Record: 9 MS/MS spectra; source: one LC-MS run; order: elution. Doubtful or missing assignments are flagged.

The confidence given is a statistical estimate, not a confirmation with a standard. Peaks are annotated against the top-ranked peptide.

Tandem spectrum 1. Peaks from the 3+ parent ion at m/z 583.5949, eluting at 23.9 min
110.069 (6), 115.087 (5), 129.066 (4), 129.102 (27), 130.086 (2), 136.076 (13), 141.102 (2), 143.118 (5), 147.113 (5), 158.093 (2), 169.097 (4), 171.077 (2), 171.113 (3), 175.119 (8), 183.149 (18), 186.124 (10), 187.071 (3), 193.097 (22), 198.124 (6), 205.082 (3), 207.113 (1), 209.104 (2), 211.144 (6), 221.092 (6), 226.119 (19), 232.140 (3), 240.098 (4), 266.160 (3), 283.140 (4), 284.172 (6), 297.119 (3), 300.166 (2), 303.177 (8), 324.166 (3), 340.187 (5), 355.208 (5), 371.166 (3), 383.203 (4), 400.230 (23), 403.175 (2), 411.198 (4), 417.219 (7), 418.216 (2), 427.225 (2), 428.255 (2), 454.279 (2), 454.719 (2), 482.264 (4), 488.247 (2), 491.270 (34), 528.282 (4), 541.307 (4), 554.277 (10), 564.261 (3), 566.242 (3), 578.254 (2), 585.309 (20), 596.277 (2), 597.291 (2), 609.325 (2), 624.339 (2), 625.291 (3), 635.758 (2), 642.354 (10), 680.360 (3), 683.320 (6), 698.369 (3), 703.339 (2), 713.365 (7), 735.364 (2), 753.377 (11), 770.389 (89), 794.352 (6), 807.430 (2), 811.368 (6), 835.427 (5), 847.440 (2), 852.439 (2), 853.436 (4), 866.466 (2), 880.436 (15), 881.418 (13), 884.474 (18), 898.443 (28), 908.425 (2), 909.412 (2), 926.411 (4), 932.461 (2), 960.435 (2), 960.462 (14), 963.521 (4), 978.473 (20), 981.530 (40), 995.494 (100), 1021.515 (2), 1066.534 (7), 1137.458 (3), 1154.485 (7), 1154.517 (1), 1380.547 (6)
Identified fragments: nothing assigned
Candidate: none found
Several fragments fit a peptide of similar m/z: GKPIETSVAHK [z=2] - y1 147.113, b2 186.124, y2 284.172, y3 355.208, y4 454.279, y5 541.307, y6 642.354, y9 981.530

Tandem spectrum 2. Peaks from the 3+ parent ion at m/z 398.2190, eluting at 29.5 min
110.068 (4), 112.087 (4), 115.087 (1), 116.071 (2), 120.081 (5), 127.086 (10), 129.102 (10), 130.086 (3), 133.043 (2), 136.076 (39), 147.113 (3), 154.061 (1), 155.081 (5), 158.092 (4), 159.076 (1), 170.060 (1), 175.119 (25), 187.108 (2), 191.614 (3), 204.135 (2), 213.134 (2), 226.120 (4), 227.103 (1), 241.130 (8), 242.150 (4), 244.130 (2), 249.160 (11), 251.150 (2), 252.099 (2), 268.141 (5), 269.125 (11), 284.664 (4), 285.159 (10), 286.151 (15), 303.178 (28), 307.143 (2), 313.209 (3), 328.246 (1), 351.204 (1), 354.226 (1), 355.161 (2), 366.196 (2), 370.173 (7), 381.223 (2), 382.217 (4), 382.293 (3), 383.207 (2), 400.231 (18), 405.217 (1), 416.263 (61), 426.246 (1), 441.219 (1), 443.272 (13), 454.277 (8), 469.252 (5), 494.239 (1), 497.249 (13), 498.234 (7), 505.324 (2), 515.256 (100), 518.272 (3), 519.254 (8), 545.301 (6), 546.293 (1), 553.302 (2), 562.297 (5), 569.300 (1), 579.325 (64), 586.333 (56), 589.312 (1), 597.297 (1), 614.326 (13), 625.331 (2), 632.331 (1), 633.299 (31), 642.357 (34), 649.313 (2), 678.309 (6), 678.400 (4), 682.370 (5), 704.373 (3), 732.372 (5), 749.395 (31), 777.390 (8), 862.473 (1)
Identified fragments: nothing assigned
Candidate: no confident match

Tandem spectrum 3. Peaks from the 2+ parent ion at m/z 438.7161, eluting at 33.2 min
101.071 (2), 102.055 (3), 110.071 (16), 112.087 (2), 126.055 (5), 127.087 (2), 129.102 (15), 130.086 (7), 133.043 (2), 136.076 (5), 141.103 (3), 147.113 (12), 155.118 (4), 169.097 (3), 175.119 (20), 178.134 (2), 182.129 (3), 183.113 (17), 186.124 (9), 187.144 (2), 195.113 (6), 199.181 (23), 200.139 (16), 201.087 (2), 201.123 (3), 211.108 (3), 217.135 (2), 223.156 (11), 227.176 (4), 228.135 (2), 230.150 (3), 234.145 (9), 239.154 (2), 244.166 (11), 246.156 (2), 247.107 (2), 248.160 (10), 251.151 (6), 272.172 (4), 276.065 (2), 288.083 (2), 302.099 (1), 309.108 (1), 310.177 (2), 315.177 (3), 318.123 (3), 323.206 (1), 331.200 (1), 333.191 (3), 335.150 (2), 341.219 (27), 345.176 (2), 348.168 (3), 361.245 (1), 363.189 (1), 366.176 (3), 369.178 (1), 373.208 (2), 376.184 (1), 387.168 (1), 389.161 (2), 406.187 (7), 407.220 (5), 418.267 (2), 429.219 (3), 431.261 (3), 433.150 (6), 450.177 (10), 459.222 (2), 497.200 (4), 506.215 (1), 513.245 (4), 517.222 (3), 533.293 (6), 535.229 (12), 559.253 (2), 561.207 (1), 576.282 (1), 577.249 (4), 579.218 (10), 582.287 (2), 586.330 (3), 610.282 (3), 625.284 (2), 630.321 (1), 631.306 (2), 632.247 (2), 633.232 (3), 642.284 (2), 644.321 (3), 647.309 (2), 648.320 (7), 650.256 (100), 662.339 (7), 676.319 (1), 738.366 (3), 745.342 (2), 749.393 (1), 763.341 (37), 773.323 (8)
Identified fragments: [(102.055, "imm. E"), (112.087, "imm. R-NH3"), (133.043, "imm. C(cam)"), (175.119, "y1"), (199.181, "a2"), (227.176, "b2"), (433.150, "y3-NH3"), (450.177, "y3"), (561.207, "y4-H2O"), (579.218, "y4"), (632.247, "y5-H2O"), (633.232, "y5-NH3"), (650.256, "y5"), (763.341, "y6")]
Candidate: ILAEC(cam)DR
How sure: 85%
Alternative assignments: n/a
Modified residues: carbamidomethylation on C5
Bonds covered: 5 of 6
Residues the ladder does not order: C5-D6
Another precursor seems to contribute: HIDFESK [z=2] - y1 147.113, y2 234.145, b2 251.151, y3 363.189, b3 366.176, b4 513.245, y5 625.284, b5 642.284, y6 738.366

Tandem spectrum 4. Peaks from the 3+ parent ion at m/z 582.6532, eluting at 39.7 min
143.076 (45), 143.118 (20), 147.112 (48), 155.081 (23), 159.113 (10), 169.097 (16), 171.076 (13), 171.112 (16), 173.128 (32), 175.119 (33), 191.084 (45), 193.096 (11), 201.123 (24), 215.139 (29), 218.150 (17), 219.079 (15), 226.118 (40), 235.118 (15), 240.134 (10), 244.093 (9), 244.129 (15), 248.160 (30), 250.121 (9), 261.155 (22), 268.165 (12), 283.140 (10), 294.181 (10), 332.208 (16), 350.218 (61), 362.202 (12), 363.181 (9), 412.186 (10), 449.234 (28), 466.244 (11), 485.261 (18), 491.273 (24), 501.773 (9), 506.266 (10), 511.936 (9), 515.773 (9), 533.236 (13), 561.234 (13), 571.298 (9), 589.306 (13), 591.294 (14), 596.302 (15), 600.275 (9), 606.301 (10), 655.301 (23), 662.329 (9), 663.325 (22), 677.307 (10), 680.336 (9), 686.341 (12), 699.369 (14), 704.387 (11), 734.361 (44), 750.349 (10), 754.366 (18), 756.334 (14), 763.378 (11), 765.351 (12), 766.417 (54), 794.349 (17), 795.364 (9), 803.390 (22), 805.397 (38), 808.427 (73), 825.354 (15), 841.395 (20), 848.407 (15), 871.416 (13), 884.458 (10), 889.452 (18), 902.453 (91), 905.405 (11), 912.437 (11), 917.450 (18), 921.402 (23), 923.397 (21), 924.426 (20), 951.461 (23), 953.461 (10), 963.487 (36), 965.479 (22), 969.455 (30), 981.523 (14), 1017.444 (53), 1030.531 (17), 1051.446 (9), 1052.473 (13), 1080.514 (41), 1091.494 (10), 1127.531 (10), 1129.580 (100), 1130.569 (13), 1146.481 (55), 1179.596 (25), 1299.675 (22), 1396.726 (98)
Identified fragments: [(147.112, "y1"), (159.113, "y3^2"), (201.123, "y2-NH3"), (218.150, "y2"), (268.165, "internal PGL"), (332.208, "b3-H2O"), (350.218, "b3"), (511.936, "y14^3"), (589.306, "internal PGLPSH"), (662.329, "internal PQHEVA"), (808.427, "y7"), (1129.580, "y10"), (1299.675, "y12"), (1396.726, "y13")]
Candidate: VLHPGLPSHPQHEVAK
How sure: 80%
Alternative assignments: n/a

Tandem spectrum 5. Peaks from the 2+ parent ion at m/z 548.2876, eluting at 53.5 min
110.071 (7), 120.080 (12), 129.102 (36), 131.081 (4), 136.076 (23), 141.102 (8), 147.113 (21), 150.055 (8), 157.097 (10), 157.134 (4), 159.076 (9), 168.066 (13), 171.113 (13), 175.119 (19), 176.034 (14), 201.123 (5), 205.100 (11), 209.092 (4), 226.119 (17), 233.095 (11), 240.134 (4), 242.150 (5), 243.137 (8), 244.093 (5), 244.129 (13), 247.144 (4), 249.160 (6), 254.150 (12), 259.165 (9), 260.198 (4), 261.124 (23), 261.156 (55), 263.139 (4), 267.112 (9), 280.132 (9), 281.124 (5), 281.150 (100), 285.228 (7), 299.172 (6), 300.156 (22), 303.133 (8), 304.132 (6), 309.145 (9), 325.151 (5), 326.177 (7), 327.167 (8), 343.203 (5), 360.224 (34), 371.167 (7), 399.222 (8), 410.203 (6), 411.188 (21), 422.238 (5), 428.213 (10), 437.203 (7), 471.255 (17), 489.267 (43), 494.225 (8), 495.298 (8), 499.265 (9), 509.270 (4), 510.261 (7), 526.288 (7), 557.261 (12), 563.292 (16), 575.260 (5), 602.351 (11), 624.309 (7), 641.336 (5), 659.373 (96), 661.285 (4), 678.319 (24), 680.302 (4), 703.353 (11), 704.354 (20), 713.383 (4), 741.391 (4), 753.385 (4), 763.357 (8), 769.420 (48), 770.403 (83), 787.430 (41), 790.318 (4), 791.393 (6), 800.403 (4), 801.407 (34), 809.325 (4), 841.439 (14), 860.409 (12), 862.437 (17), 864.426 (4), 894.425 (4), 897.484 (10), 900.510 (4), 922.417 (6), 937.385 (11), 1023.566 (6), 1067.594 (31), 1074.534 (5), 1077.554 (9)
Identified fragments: [(129.102, "y1-H2O"), (136.076, "imm. Y"), (147.113, "y1"), (226.119, "b2-H2O"), (244.129, "b2"), (326.177, "b3-NH3"), (343.203, "b3"), (753.385, "y7"), (763.357, "b7"), (862.437, "b8")]
Candidate: KDVDAAYVSK
How sure: 35%
Alternative assignments: n/a

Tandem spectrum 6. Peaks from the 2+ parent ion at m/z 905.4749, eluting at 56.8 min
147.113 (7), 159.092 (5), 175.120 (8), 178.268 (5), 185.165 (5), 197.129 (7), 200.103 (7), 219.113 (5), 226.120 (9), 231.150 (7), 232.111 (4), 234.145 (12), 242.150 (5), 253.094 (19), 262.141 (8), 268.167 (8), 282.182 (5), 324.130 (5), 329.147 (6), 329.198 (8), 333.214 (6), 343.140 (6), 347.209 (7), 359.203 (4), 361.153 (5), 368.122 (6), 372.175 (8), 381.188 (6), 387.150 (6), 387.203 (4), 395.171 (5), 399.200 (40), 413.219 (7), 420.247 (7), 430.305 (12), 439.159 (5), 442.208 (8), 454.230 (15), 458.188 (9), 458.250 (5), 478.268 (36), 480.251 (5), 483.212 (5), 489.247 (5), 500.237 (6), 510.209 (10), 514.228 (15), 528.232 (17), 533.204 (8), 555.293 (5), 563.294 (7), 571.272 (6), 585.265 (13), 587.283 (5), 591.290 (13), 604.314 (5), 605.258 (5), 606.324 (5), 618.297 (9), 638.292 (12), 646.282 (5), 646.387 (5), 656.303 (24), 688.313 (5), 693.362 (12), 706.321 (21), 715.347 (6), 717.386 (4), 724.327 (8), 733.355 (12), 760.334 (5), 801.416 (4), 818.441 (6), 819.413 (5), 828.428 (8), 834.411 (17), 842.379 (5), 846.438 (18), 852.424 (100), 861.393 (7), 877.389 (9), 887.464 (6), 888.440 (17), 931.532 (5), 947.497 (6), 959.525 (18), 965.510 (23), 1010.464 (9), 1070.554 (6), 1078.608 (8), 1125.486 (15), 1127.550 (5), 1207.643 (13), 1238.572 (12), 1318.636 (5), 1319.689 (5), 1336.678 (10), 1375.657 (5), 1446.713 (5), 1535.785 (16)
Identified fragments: nothing assigned
Candidate: not identified

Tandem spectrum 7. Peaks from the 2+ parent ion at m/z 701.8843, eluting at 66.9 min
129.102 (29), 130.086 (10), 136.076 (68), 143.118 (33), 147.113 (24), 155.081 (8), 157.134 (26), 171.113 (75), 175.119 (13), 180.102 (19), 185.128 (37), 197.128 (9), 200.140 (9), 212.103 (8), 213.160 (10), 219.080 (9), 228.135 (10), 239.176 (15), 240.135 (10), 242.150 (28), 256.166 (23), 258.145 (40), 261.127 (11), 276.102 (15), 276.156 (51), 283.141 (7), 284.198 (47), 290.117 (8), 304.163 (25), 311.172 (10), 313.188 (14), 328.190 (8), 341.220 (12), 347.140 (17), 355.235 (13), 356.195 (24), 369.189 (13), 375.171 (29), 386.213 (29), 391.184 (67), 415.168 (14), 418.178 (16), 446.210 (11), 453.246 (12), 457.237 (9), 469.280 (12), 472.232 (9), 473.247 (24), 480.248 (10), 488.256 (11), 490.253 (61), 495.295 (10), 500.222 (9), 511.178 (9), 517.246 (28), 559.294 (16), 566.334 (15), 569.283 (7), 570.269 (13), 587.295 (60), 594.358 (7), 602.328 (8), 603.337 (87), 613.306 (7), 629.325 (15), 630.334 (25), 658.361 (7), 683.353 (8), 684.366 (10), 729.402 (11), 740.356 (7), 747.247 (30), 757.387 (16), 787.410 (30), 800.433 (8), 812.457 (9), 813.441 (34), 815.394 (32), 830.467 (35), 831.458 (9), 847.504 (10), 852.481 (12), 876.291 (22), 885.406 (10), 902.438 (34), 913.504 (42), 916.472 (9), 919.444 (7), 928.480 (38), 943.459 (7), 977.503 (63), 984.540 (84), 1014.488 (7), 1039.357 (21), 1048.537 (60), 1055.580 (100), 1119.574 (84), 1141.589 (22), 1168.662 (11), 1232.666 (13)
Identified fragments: nothing assigned
Candidate: not identified

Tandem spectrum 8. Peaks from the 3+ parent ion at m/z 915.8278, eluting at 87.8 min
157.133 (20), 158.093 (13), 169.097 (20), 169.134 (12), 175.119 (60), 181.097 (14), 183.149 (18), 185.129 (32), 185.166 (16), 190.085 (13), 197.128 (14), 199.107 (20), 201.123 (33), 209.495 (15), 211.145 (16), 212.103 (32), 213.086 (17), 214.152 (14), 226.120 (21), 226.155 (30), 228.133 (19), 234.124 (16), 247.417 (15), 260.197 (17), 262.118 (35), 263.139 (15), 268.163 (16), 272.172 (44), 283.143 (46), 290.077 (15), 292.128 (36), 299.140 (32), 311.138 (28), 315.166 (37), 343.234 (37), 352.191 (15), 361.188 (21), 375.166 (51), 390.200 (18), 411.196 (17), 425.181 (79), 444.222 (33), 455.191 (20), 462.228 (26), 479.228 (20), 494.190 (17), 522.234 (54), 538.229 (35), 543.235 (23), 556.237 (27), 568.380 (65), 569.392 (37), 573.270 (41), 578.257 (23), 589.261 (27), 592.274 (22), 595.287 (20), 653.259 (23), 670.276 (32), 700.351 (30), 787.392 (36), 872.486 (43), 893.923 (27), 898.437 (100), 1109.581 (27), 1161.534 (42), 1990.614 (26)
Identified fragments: nothing assigned
Candidate: unidentified

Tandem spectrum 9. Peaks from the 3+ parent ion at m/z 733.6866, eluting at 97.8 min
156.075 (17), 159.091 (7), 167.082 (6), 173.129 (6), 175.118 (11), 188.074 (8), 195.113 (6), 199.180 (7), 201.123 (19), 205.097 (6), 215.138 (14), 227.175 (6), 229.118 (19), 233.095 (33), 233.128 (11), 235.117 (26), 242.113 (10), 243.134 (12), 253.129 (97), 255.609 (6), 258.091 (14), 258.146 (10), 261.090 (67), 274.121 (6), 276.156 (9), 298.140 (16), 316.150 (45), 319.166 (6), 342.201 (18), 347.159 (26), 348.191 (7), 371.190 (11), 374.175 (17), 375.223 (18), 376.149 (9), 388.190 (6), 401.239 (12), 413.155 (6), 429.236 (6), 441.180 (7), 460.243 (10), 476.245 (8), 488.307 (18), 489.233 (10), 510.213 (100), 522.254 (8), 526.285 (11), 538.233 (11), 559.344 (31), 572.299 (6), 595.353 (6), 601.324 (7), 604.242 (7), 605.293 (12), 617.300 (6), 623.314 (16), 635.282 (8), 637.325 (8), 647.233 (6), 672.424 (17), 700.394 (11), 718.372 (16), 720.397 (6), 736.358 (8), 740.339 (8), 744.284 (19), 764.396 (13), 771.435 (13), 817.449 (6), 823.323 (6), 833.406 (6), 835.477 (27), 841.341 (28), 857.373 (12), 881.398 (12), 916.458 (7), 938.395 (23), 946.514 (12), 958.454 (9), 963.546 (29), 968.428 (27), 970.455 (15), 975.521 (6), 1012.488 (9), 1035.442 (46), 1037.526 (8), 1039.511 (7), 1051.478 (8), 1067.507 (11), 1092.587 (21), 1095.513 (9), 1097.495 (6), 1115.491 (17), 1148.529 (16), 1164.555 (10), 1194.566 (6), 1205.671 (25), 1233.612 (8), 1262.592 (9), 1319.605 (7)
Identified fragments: nothing assigned
Candidate: unassigned

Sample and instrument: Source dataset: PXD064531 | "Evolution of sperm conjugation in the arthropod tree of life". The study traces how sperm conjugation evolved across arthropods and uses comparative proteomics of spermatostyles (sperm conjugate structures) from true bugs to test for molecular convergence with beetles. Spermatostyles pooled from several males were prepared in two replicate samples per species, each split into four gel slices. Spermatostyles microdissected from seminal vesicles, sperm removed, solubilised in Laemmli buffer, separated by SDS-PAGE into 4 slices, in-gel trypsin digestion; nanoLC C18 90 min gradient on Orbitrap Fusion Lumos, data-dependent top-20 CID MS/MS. Sample conditions: organism: Cuerna striata; material: spermatostyles (pooled from several males); extract: SDS-PAGE gel slice, in-gel tryptic digest; fraction: gel slice 3. Digested with trypsin. The mass spectrometer was Orbitrap Fusion Lumos.